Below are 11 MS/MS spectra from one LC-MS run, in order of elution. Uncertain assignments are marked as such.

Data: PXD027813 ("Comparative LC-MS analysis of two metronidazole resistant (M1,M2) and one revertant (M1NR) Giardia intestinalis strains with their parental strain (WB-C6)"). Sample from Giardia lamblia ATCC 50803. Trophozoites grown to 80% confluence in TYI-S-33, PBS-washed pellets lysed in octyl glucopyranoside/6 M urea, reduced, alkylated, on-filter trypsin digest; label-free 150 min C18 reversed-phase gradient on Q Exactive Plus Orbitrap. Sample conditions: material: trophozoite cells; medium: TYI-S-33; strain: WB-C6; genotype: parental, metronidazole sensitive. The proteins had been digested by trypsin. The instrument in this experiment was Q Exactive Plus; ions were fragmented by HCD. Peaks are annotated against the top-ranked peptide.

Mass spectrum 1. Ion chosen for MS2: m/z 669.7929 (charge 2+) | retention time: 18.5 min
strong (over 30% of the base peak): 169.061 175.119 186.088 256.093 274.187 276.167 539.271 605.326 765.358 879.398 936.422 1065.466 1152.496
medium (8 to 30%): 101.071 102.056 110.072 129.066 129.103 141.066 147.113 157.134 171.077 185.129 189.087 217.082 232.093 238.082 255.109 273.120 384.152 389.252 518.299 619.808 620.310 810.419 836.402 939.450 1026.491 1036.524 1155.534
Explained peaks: 175.119 y1+ +R, 276.167 y2+ +T, 389.252 y3+ +I, 518.299 y4+ +E, 605.326 y5+ +S, 765.358 y6+ +C(cam), 879.398 y7+ +N, 936.422 y8+ +G, 1065.466 y9+ +E, 1152.496 y10+ +S, 186.088 b2+ +GQ, 273.120 b3+ +S, 169.061 b2-NH3+, 255.109 b3-H2O+, 256.093 b3-NH3+, 384.152 b4-H2O+, 189.087 internal-SE-CO, 217.082 internal-SE, 101.071 imm Q, 102.056 imm E
Assignment: GQSEGNC(cam)SEITR picked at isotope +1
Confidence: secure, 99%
Other candidates: none found
Elemental formula: C50H84N18O23S
Share of listed intensity explained: 65%

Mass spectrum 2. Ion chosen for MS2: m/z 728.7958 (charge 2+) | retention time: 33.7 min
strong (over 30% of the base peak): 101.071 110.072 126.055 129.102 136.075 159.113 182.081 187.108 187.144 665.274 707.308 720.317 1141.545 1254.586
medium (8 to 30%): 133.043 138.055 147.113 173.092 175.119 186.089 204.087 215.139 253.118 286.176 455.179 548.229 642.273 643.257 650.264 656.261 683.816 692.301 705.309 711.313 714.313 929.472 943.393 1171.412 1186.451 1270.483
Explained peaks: 182.081 y1+ +Y, 253.118 y2+ +A, 1171.412 y10+, 1270.483 y11+ +V, 187.108 b2+ +SV, 286.176 b3+ +V, 943.393 b9+, 1186.451 b11-H2O+, 159.113 a2+, 110.072 imm H, 133.043 imm C(cam), 136.075 imm Y
Assignment: SVVC(cam)SDHGTC(cam)TAY
Confidence: favoured, 80%
Other candidates: none found

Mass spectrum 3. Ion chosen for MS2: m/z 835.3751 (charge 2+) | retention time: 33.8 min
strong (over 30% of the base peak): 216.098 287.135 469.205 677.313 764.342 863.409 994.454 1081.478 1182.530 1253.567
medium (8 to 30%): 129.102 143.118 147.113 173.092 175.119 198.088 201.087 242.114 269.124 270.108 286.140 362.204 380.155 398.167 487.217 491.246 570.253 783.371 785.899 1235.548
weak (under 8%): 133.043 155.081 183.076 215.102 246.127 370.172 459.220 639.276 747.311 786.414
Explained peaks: 147.113 y1+ +K, 362.204 y3+ +NT, 491.246 y4+ +E, 677.313 y6+ +GE, 764.342 y7+ +S, 863.409 y8+ +V, 994.454 y9+ +M, 1081.478 y10+ +S, 1182.530 y11+ +T, 1253.567 y12+ +A, 201.087 b2+ +EA, 487.217 b5+ +SQA, 129.102 y1-H2O+, 747.311 y7-NH3+, 1235.548 y12-H2O+, 183.076 b2-H2O+, 270.108 b3-H2O+, 398.167 b4-H2O+, 469.205 b5-H2O+, 570.253 b6-H2O+, 173.092 a2+, 459.220 a5+, 198.088 internal-SQ-H2O, 216.098 internal-SQ, 269.124 internal-ASQ-H2O, 287.135 internal-ASQ
Assignment: EASQATSMVSGEENTK picked at isotope +1
Confidence: secure, 99%
Other candidates: none found
Elemental formula: C65H109N19O30S
Share of listed intensity explained: 85%

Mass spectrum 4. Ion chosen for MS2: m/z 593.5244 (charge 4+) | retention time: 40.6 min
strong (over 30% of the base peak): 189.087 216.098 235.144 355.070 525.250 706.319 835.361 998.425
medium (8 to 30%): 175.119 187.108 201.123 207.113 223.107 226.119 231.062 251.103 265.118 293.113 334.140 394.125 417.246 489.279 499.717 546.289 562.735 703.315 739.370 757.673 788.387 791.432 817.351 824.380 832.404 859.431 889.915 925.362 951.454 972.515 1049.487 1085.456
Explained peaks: 824.380 y7+, 1049.487 y9+ +PQ, 525.250 y9++, 739.370 y13++, 832.404 y15++ +AD, 889.915 y16++ +D, 703.315 y19+++ +DDV, 757.673 y20+++ +Y, 235.144 a2+, 394.125 internal-YDD
Assignment: VYDDVDADGKKDPQSFQDAEK picked at isotope +1
Confidence: probable, 90%
Other candidates: none found
Elemental formula: C101H152N26O40
Share of listed intensity explained: 22%

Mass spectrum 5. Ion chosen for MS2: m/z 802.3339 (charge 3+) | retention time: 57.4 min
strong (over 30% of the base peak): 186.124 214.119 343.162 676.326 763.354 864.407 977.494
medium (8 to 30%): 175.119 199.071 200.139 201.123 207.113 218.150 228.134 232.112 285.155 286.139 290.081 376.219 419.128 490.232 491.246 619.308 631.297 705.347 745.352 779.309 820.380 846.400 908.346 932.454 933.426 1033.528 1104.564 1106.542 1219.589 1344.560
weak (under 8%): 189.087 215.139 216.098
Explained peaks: 218.150 y2+ +AK, 376.219 y4+ +GT, 491.246 y5+ +D, 619.308 y6+ +Q, 676.326 y7+ +G, 763.354 y8+ +S, 864.407 y9+ +T, 977.494 y10+ +L, 1106.542 y11+ +E, 214.119 b2+ +(cam)-GV, 343.162 b3+ +E, 490.232 b4+ +F, 779.309 b6+ +C(cam)E, 908.346 b7+ +E, 200.139 y2-H2O+, 201.123 y2-NH3+, 745.352 y8-H2O+, 846.400 y9-H2O+, 186.124 a2+, 189.087 internal-TS, 215.139 internal-LT, 290.081 internal-C(cam)E
Assignment: (cam)-GVEFC(cam)EEC(cam)SGSELTSGQDGTAK
Confidence: favoured, 70%
Other candidates: none found

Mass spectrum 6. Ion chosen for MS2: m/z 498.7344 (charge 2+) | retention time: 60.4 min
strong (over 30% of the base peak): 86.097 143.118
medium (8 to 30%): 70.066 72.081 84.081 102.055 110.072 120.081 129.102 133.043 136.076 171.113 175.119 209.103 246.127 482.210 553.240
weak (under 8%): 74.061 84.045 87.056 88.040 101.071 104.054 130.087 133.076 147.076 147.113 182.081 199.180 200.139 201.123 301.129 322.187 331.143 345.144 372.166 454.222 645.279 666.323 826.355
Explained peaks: 182.081 y1+ +Y, 345.144 y2+ +Y, 553.240 y4+ +AH, 666.323 y5+ +I, 826.355 y6+ +C(cam), 171.113 b2+ +GL, 331.143 b3+ +C(cam), 143.118 a2+, 209.103 internal-AH, 301.129 internal-HY, 322.187 internal-IAH, 372.166 internal-AHY, 86.097 imm L/I, 110.072 imm H, 133.043 imm C(cam), 136.076 imm Y
Assignment: GLC(cam)IAHYY
Confidence: probable, 90%
Other candidates: none found
Elemental formula: C46H65N11O12S
Share of listed intensity explained: 60%
Peptide ends: one end was not made by the enzyme

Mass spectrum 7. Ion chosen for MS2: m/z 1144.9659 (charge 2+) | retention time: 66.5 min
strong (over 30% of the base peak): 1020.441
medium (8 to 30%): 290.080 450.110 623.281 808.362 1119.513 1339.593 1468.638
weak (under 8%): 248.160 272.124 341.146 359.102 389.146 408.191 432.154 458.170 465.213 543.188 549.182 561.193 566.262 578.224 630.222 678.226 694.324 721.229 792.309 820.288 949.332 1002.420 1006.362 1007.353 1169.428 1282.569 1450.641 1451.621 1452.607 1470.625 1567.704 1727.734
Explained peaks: 248.160 y2+ +TK, 408.191 y3+ +C(cam), 465.213 y4+ +G, 566.262 y5+ +T, 623.281 y6+ +G, 694.324 y7+ +A, 808.362 y8+ +N, 1020.441 y10+ +PD, 1119.513 y11+ +V, 1282.569 y12+ +Y, 1339.593 y13+ +G, 1468.638 y14+ +E, 1567.704 y15+ +V, 1727.734 y16+ +C(cam), 272.124 b3+ +DGV, 432.154 b4+ +C(cam), 561.193 b5+ +E, 721.229 b6+ +C(cam), 820.288 b7+ +V, 949.332 b8+ +E, 1006.362 b9+ +G, 1169.428 b10+ +Y, 1002.420 y10-H2O+, 1450.641 y14-H2O+, 1451.621 y14-NH3+, 543.188 b5-H2O+, 290.080 internal-C(cam)E, 389.146 internal-VC(cam)E, 450.110 internal-C(cam)EC(cam), 549.182 internal-VC(cam)EC(cam)
Assignment: DGVC(cam)EC(cam)VEGYVPDNAGTGC(cam)TK picked at isotope +1
Confidence: secure, 99%
Other candidates: none found
Elemental formula: C91H142N26O37S3
Share of listed intensity explained: 91%

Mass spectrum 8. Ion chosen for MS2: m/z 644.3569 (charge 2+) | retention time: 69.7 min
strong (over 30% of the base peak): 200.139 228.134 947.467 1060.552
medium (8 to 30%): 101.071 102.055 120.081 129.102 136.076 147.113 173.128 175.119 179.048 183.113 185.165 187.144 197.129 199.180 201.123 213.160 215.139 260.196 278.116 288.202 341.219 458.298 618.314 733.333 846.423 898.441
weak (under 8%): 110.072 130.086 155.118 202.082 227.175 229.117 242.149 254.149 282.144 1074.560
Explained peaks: 147.113 y1+ +K, 260.196 y2+ +L, 458.298 y4+ +PT, 1074.560 y9+, 213.160 b2+ +VL, 129.102 y1-H2O+, 130.086 y1-NH3+, 185.165 a2+, 102.055 imm E
Assignment: VLDC(cam)EVIPTLK picked at isotope +1
Confidence: favoured, 80%
Other candidates: none found

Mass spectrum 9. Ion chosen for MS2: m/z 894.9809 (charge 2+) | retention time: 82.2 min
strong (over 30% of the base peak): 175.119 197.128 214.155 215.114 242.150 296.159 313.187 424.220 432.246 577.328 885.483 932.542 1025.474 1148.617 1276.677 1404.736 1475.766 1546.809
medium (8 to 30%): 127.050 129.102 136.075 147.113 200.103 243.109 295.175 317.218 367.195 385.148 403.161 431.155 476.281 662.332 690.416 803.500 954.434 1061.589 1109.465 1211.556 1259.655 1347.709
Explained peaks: 175.119 y1+ +R, 476.281 y4+ +SLT, 577.328 y5+ +T, 690.416 y6+ +I, 803.500 y7+ +L, 932.542 y8+ +E, 1061.589 y9+ +E, 1148.617 y10+ +S, 1276.677 y11+ +Q, 1347.709 y12+ +A, 1404.736 y13+ +G, 1475.766 y14+ +A, 1546.809 y15+ +A, 242.150 b2+ +QI, 313.187 b3+ +A, 1259.655 y11-NH3+, 295.175 b3-H2O+, 296.159 b3-NH3+, 367.195 b4-NH3+, 424.220 b5-NH3+, 214.155 a2+, 885.483 parent-H2O++, 200.103 internal-AQ
Assignment: QIAAGAQSEELITSLTR picked at isotope +1
Confidence: secure, 99%
Other candidates: none found
Elemental formula: C75H130N22O28
Share of listed intensity explained: 70%

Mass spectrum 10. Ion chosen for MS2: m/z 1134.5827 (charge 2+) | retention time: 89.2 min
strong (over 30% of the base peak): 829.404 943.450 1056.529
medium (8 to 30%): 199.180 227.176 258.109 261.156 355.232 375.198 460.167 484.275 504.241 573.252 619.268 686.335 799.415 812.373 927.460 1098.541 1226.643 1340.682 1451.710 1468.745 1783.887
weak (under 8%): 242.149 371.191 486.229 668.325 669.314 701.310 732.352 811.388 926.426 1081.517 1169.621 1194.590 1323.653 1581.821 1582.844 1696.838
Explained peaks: 261.156 y3+ +GGK, 375.198 y4+ +N, 504.241 y5+ +E, 619.268 y6+ +D, 732.352 y7+ +L, 829.404 y8+ +P, 943.450 y9+ +N, 1056.529 y10+ +L, 1169.621 y11+ +I, 1226.643 y12+ +G, 1340.682 y13+ +N, 1468.745 y14+ +Q, 1581.821 y15+ +L, 1696.838 y16+ +D, 1783.887 y17+ +S, 227.176 b2+ +LL, 355.232 b3+ +Q, 484.275 b4+ +E, 686.335 b6+ +SD, 799.415 b7+ +L, 1098.541 b10+ +QNG, 486.229 y5-H2O+, 811.388 y8-H2O+, 812.373 y8-NH3+, 926.426 y9-NH3+, 1323.653 y13-NH3+, 1451.710 y14-NH3+, 668.325 b6-H2O+, 669.314 b6-NH3+, 1081.517 b10-NH3+, 1194.590 b11-NH3+, 199.180 a2+, 242.149 internal-LQ, 258.109 internal-QE, 371.191 internal-LQE, 460.167 internal-QESD
Assignment: LLQESDLQNGILNPLDENGGK picked at isotope +1
Confidence: secure, 99%
Other candidates: none found
Elemental formula: C96H159N27O36
Share of listed intensity explained: 95%

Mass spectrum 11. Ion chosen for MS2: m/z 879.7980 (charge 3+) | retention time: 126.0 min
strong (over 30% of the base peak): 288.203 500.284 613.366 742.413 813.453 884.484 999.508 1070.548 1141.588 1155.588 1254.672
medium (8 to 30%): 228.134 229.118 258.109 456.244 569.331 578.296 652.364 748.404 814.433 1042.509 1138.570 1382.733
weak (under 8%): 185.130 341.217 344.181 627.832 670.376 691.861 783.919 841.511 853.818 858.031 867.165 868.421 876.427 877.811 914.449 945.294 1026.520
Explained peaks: 288.203 y2+ +LR, 500.284 y4+ +PD, 613.366 y5+ +I, 742.413 y6+ +E, 813.453 y7+ +A, 884.484 y8+ +A, 999.508 y9+ +D, 1070.548 y10+ +A, 1141.588 y11+ +A, 627.832 y12++ +L, 691.861 y13++ +Q, 229.118 b2+ +VE, 456.244 b4+ +LN, 569.331 b5+ +L, 670.376 b6+ +T, 914.449 b8+ +DE, 1042.509 b9+ +Q, 1155.588 b10+ +L, 1254.672 b11+ +V, 1382.733 b12+ +Q, 652.364 b6-H2O+, 1138.570 b10-NH3+, 185.130 internal-LA, 228.134 internal-LN, 258.109 internal-EQ, 341.217 internal-LNL
Assignment: VELNLTDEQLVQLAADAAEIPDLR picked at isotope +1
Confidence: secure, 99%
Other candidates: none found
Elemental formula: C114H190N30O41
Share of listed intensity explained: 85%